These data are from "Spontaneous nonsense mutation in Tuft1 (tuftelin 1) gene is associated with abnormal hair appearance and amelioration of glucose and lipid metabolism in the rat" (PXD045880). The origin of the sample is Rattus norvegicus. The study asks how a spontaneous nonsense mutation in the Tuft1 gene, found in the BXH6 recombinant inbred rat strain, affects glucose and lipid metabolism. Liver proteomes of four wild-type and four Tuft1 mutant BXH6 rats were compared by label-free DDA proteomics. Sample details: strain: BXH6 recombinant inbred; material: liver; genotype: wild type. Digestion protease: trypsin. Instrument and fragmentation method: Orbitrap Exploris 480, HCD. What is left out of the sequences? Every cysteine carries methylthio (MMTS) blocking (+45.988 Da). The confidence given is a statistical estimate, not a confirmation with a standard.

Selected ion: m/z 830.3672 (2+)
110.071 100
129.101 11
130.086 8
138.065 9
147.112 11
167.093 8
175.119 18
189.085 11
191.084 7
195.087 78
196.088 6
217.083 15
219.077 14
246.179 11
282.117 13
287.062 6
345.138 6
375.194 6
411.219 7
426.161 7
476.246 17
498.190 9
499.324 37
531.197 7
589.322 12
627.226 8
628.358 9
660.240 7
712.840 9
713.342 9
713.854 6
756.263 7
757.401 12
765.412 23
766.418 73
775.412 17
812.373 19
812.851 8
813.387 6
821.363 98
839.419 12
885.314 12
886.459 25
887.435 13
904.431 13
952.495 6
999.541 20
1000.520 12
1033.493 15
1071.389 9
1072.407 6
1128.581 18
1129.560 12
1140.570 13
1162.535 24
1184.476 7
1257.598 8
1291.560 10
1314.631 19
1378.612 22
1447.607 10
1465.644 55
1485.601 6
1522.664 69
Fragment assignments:
- immonium H, 110.071
- a2, 167.093
- y1, 175.119
- b2, 195.087
- b3, 282.117
- y3, 375.194
- y4, 476.246
- b5, 498.190
- y5, 589.322
- b6, 627.226
- b7, 756.263
- y6-H2O, 757.401
- y6, 775.412
- precursor-H2O++, 821.363
- b8, 885.314
- y7-H2O, 886.459
- y7-NH3, 887.435
- y7, 904.431
- y8, 1033.493
- b9, 1071.389
- y9, 1162.535
- b10, 1184.476
- y10, 1291.560
- y11, 1378.612
- y12-H2O, 1447.607
- y12, 1465.644
- b13, 1485.601
- y13, 1522.664
Possible peptides:
1) HGSSEEEEWLTAER: 0.99
Precursor mass error: +1.6 ppm
Bonds covered: 12 of 13
Protein: ubiquitinyl hydrolase 1 (Usp9x, A0A0G2K2C7)
Residues: 372-385
Taxon: Rattus norvegicus
Precursor neutral mass: 1658.720 Da
Residues whose order the peaks leave open: A12-E13
Apparently also in the isolation window: SEQGEELEEEPGVVK (2+, m/z 829.89): y1 147.112, y2 246.179, b3 345.138, b5 531.197, y6 628.358, b6 660.240, y12 1314.631